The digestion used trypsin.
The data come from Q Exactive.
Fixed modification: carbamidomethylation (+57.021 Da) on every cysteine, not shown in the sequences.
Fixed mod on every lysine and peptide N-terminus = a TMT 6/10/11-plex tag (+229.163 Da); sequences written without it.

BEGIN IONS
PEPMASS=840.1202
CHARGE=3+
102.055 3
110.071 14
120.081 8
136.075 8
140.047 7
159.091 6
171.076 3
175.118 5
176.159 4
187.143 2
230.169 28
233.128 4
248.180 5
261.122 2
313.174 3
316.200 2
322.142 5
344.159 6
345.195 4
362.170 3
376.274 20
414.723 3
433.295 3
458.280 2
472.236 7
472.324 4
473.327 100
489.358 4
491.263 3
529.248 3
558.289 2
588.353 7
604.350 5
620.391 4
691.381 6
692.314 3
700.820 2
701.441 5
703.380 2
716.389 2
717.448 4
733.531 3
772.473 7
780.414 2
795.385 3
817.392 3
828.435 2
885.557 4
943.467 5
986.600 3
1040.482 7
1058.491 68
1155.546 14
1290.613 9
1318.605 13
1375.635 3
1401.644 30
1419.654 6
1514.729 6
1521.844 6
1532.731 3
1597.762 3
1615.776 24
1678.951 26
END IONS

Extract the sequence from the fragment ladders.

The precursor sits at m/z 840.1202 with charge 3+, so the neutral mass is 2517.339 Da.

y series, read from the C-terminus, beginning at water plus a proton (19.018):
y1 376.274: +357.256 = K(+229.16)
y2 473.327: +97.053 = P
y3 588.353: +115.026 = D
y4 701.441: +113.088 = L/I
y5 772.473: +71.032 = A
y6 885.557: +113.084 = L/I
y7 986.600: +101.043 = T
Beyond the last y ion, up to the whole peptide (MH+): 1531.75 = a gap, left open

The b ions, taken from the N-terminus, build up from a proton (1.007):
b? 491.263: +490.256 = a gap, perhaps C(+57.02) + T, or F + N, or M(+15.99) + N, after taking off the terminal +229.16
b? 604.350: +113.087 = L/I
b? 691.381: +87.031 = S
b? 828.435: +137.054 = H
b? 943.467: +115.032 = D
b? 1058.491: +115.024 = D
b? 1155.546: +97.055 = P
b? 1318.605: +163.059 = Y
b? 1419.654: +101.049 = T
b? 1532.731: +113.077 = L/I

Partial sequence: (490.256 Da)LSHDDPYTLTLALDPK. Leu and Ile weigh the same, so both are written L.

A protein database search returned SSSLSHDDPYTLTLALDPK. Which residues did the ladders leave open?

490.256 Da is [+229.1629]-SSS, whose residues add up to 490.259.
Whole peptide: calculated 2517.337 Da, measured 2517.339.

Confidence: 0.99
Ion assignments: {"imm(H)": 110.071, "imm(Y)": 136.075, "tag ion": 230.169, "internal PY-CO": 233.128, "internal PY": 261.122, "internal PYT-H2O": 344.159, "internal PYT": 362.170, "y1": 376.274, "b6++": 414.723, "b7++": 472.236, "y2": 473.327, "b3": 491.263, "y3": 588.353, "b4": 604.350, "b5": 691.381, "y4": 701.441, "y5": 772.473, "b13++": 817.392, "b6": 828.435, "y6": 885.557, "b7": 943.467, "y7": 986.600, "b8-H2O": 1040.482, "b8": 1058.491, "b9": 1155.546, "a10": 1290.613, "b10": 1318.605, "b11-H2O": 1401.644, "b11": 1419.654, "b12-H2O": 1514.729, "b12": 1532.731, "b13-H2O": 1615.776}